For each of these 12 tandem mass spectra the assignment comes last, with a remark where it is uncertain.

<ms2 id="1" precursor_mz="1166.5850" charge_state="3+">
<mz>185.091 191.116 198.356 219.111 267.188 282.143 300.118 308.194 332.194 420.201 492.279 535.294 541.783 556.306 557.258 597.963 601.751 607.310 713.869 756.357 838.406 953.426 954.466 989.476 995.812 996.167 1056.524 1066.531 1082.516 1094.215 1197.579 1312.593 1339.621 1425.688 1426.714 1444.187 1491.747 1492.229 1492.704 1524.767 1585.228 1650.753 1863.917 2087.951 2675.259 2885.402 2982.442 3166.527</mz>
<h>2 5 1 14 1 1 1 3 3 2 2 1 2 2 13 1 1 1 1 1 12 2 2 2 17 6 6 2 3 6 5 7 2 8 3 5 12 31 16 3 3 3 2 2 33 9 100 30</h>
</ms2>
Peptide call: AFLPSPPLPSDMLTYTELVLDDQGQLVHMNR
Confidence: 0.90
Next best: none
Formula: C156H245N39O48S2; Calculated monoisotopic mass: 3496.7371 Da; Mass error: -1.1 ppm; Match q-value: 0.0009; Organism: Homo sapiens; Order not fixed by the main ion series: A1-F2, P4-S5, P7-L8, P9-L13, T14-L18, Q23-V27, M29-R31
What each peak is: y3 (420.201), y4 (557.258), y9++ (541.783), y10 (1197.579), y11 (1312.593), y12 (1425.688), y13 (1524.767), y18++ (1066.531), y23 (2675.259), y25 (2885.402), y26 (2982.442), y26++ (1491.747), y28 (3166.527), b2 (219.111), b3 (332.194), a2 (191.116), int(PS) (185.091), int(PSP) (282.143), int(PSD) (300.118), int(PPL) (308.194), int(PSPPL) (492.279), int(PPLPSD) (607.310)

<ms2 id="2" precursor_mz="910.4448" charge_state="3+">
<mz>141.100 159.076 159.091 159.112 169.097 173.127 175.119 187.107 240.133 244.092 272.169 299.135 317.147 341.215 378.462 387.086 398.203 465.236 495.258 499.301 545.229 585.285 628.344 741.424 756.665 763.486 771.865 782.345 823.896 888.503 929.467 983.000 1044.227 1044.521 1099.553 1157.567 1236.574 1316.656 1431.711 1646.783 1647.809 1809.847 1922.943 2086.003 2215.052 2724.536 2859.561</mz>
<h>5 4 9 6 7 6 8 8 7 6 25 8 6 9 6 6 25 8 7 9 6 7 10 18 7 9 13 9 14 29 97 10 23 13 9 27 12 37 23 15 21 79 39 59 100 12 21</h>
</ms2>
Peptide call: VSAGTVEYLYSQDGSFHFLELNPR
Confidence: 0.99
Next best: none
Formula: C124H181N31O39; Calculated monoisotopic mass: 2728.3133 Da; Mass error: -0.3 ppm; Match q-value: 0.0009; Organism: Homo sapiens; Order not fixed by the main ion series: V1-S2, G4-T5, S11-Q12, G14-H17, L21-N22
What each peak is: y1 (175.119), y2 (272.169), y4 (499.301), y5 (628.344), y6 (741.424), y7 (888.503), y11 (1316.656), y12 (1431.711), y14 (1646.783), y14++ (823.896), y15 (1809.847), y16 (1922.943), y17 (2086.003), y18 (2215.052), y19++ (1157.567), y21++ (1236.574), b2 (187.107), y13-NH3++ (771.865), b2-H2O (169.097), b3-H2O (240.133), b5-H2O (398.203), a2 (159.112), int(SA) (159.076), int(QD) (244.092), int(SAGT) (317.147)

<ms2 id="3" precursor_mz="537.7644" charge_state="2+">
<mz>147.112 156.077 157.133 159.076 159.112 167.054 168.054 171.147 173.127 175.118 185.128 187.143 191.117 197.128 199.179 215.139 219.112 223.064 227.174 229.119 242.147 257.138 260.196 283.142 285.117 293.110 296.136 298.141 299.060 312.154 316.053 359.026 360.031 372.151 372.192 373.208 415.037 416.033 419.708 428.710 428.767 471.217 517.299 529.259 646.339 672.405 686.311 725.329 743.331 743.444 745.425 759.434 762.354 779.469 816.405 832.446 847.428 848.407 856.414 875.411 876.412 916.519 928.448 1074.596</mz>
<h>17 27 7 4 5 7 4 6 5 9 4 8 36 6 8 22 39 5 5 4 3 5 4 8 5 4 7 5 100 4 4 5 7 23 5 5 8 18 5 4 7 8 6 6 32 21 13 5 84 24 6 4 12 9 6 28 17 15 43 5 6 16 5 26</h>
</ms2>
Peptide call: FAIGSQVSEH
Confidence: 0.99
Next best: none
Formula: C47H71N13O16; Calculated monoisotopic mass: 1073.5142 Da; Mass error: +0.1 ppm; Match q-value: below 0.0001; Organism: Homo sapiens; Order not fixed by the main ion series: F1-A2, S5-Q6
What each peak is: y1 (156.077), y2 (285.117), y3 (372.151), y4 (471.217), y6 (686.311), y7 (743.331), y8 (856.414), y8++ (428.710), b2 (219.112), y8-H2O++ (419.708), a2 (191.117), int(AIG) (242.147)

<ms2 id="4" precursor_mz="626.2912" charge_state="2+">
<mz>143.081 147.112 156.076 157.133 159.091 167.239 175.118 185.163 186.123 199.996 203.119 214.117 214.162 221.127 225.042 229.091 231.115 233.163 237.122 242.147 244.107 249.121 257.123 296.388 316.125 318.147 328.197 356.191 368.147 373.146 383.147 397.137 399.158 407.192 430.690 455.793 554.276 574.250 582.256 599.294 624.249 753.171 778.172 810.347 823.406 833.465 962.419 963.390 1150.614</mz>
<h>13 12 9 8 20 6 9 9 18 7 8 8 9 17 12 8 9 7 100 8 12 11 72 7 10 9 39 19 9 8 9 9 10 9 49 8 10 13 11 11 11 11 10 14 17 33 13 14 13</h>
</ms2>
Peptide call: AANVGWNNSTFA
Confidence: 0.80
Next best: none of these, probability 0.20
What each peak is: y2 (237.122), b2 (143.081), b3 (257.123), b4 (356.191), b6 (599.294), y4-H2O (407.192), b8-NH3 (810.347), a4 (328.197), int(NNS) (316.125), imm(W) (159.091)

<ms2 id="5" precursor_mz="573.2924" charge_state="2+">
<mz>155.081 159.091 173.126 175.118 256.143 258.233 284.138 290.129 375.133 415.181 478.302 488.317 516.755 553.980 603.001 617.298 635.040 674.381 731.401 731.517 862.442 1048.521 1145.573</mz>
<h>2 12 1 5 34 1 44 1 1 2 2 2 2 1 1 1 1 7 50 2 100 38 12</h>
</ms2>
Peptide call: PWMGGEISLR
Confidence: 0.99
Next best: none
Formula: C51H80N14O14S; Calculated monoisotopic mass: 1144.5699 Da; Mass error: +0.3 ppm; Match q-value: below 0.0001; Organism: Escherichia coli; Order not fixed by the main ion series: G5-E6, I7-L9
What each peak is: y1 (175.118), y4 (488.317), y6 (674.381), y7 (731.401), y8 (862.442), y9 (1048.521), b2 (284.138), b3 (415.181), a2 (256.143), precursor (1145.573), int(MGGE) (375.133), imm(W) (159.091)

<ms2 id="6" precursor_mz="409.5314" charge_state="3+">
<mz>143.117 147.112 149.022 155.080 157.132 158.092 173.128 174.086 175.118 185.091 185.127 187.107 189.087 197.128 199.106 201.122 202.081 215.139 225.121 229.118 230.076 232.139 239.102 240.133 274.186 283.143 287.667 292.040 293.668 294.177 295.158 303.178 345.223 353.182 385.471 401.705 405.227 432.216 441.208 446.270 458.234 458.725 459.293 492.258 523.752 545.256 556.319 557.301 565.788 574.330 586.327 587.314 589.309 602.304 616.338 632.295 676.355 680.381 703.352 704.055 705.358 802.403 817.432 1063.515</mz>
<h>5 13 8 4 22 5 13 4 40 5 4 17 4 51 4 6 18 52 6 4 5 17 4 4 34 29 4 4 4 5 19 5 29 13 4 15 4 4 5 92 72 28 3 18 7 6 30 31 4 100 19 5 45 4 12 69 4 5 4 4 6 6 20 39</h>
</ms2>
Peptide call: YFNSEKPEGR
Confidence: 0.99
Next best: none
Formula: C54H79N15O18; Calculated monoisotopic mass: 1225.5728 Da; Mass error: -0.3 ppm; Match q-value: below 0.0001; Organism: Homo sapiens; Order not fixed by the main ion series: S4-E5, P7-E8
What each peak is: y1 (175.118), y2 (232.139), y4 (458.234), y5 (586.327), y5++ (293.668), y7 (802.403), y7++ (401.705), y8++ (458.725), y9 (1063.515), y1-NH3 (158.092), y4-NH3 (441.208), y9-NH3++ (523.752), a2 (283.143)

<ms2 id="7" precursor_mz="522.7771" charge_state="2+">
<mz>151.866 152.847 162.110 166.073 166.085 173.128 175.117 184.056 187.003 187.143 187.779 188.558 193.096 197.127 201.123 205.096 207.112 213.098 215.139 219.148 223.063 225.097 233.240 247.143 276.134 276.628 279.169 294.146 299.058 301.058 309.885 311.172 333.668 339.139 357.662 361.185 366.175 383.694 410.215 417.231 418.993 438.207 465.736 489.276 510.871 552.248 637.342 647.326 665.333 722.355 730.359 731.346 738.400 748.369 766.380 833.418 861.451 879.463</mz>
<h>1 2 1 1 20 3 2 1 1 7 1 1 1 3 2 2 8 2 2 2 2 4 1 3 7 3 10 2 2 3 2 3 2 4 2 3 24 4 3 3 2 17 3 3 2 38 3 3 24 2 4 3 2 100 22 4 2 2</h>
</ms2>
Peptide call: HSNVNLTIF
Confidence: 0.99
Next best: none
Formula: C47H73N13O14; Calculated monoisotopic mass: 1043.5400 Da; Mass error: -0.3 ppm; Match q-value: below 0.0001; Order not fixed by the main ion series: H1-S2
What each peak is: y1 (166.085), y2 (279.169), b2 (225.097), b3 (339.139), b4 (438.207), b5 (552.248), b5++ (276.628), b6 (665.333), b7 (766.380), b7++ (383.694), b8 (879.463), b6-H2O (647.326), b7-H2O (748.369), b8-H2O (861.451), a4 (410.215), a6 (637.342), int(LT-CO) (187.143), int(LT-H2O) (197.127), int(LT) (215.139)

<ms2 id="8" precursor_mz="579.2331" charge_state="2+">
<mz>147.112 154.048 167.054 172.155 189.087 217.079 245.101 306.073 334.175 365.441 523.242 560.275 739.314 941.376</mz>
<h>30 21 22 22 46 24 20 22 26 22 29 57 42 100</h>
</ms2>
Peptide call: SEDSTDFNDK
Confidence: 0.85
Next best: none of these, probability 0.15
Formula: C46H68N12O23; Calculated monoisotopic mass: 1156.4520 Da; Mass error: -0.3 ppm; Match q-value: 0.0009; Organism: Homo sapiens; Order not fixed by the main ion series: S1-E2, D3-S4, T5-D6, F7-D9
What each peak is: y1 (147.112), y4 (523.242), y6 (739.314), y8 (941.376), b2 (217.079), a2 (189.087)

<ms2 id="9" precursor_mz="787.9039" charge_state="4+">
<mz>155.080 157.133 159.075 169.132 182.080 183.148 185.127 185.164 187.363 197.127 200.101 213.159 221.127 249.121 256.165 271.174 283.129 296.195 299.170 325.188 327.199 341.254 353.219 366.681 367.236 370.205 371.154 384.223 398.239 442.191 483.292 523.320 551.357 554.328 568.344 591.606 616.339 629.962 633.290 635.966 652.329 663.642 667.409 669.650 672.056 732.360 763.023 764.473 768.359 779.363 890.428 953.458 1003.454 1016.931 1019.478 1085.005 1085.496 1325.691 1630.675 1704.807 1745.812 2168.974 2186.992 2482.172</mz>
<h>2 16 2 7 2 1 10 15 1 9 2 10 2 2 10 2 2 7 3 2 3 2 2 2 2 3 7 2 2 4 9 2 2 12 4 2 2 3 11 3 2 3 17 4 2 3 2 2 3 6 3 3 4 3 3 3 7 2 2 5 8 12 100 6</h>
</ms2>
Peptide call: AIAIAAGVPVVPGTDAPITSLHEAHEFSNTY
Confidence: 0.90
Next best: none
Formula: C142H218N36O45; Calculated monoisotopic mass: 3147.5877 Da; Mass error: -0.4 ppm; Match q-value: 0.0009; Organism: Homo sapiens; Order not fixed by the main ion series: A1-I2, I4-G7, P12-A16, P17-N29
What each peak is: y1 (182.080), y2 (283.129), y15 (1745.812), y20 (2186.992), y23 (2482.172), b2 (185.127), b3 (256.165), b7 (568.344), b8 (667.409), b9 (764.473), y20-H2O (2168.974), y20-H2O++ (1085.005), y20-NH3++ (1085.496), a2 (157.133), int(PG) (155.080), int(GT) (159.075), int(VP-CO) (169.132), int(VP) (197.127), int(AAG) (200.101), int(VPV) (296.195), int(AAGV) (299.170), int(AGVP) (325.188), int(AIAA) (327.199), int(GVPV) (353.219), int(PGTD) (371.154), int(PGTDA) (442.191)

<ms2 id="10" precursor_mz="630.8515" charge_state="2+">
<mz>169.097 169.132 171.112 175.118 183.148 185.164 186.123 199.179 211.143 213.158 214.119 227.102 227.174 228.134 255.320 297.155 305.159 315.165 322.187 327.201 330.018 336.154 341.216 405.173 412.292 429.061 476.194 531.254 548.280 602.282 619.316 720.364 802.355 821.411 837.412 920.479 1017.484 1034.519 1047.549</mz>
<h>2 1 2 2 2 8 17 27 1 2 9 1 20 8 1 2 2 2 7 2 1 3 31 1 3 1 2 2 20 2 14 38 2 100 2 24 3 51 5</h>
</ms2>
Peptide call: LLNVTTAPEFR
Confidence: 0.99
Next best: none
Formula: C57H93N15O17; Calculated monoisotopic mass: 1259.6874 Da; Mass error: +0.8 ppm; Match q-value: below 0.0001; Organism: Homo sapiens; Order not fixed by the main ion series: P8-E9
What each peak is: y1 (175.118), y2 (322.187), y4 (548.280), y5 (619.316), y6 (720.364), y7 (821.411), y8 (920.479), y9 (1034.519), b2 (227.174), b3 (341.216), y2-NH3 (305.159), y4-NH3 (531.254), a2 (199.179), int(AP) (169.097), int(NV-CO) (186.123), int(NV) (214.119), int(PE) (227.102), int(LN) (228.134), int(NVT-H2O) (297.155), int(NVT) (315.165), int(LNV) (327.201)

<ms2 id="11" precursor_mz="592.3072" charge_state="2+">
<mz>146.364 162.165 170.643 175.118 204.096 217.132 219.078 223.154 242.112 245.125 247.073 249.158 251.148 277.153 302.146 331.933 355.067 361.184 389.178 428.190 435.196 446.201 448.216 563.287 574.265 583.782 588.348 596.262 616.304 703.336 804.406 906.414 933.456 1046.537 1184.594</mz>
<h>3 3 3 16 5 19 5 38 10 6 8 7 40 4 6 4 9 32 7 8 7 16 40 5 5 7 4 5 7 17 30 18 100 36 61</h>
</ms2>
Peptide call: HIT[Formyl]ESVNSIR
Confidence: 0.85
Next best: none of these, probability 0.15
Formula: C49H82N16O18; Calculated monoisotopic mass: 1182.5993 Da; Mass error: +0.5 ppm; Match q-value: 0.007; Organism: Homo sapiens; Order not fixed by the main ion series: E4-S5, V6-I9
What each peak is: y1 (175.118), y5 (588.348), y7 (804.406), y8 (933.456), y9 (1046.537), b2 (251.148), b5 (596.262), a2 (223.154), precursor-NH3++ (583.782)

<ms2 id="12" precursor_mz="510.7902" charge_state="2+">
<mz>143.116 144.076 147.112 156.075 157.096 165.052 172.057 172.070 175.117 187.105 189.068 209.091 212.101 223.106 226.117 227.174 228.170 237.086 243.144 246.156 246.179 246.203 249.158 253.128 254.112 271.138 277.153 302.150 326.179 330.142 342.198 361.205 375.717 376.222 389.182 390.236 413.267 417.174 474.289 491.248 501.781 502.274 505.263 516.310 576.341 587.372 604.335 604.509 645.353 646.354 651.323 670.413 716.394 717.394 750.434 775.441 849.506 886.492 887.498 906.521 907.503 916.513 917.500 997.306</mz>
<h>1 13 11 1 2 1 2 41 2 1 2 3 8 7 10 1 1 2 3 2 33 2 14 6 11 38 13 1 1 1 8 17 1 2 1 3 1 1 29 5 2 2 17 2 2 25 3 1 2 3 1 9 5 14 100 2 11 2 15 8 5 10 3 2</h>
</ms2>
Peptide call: NGVYLIDVK
Confidence: 0.99
Next best: none
Formula: C47H77N11O14; Calculated monoisotopic mass: 1019.5651 Da; Mass error: +0.7 ppm; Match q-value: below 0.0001; Organism: Homo sapiens; Order not fixed by the main ion series: none
What each peak is: y1 (147.112), y2 (246.179), y3 (361.205), y4 (474.289), y5 (587.372), y6 (750.434), y6++ (375.717), y7 (849.506), y8 (906.521), b2 (172.070), b3 (271.138), y2-H2O (228.170), b3-H2O (253.128), b3-NH3 (254.112), b4-NH3 (417.174), a2 (144.076), a3 (243.144), precursor-H2O++ (501.781), precursor-NH3++ (502.274), int(GV) (157.096), int(LI) (227.174), int(YL-CO) (249.158), int(YL) (277.153), int(LID) (342.198), int(VYL) (376.222), int(YLI) (390.236), int(YLID) (505.263)

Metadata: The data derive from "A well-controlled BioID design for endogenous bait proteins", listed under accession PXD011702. Taxonomy: Homo sapiens. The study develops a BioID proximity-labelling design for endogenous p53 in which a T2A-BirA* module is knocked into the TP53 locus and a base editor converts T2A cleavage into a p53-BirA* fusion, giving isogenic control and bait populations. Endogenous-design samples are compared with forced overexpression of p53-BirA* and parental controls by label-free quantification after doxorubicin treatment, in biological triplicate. HCT116 cells, doxorubicin 1 µM and biotin 50 µM for 24 h, RIPA lysis, streptavidin bead enrichment of biotinylated proteins, on-bead trypsin digestion, label-free LC-MS/MS on Q Exactive (HCD). The peptides result from digestion with trypsin. Acquisition was done on Q Exactive. Fragment m/z values are singly charged equivalents where a charge could be assigned, and as recorded otherwise.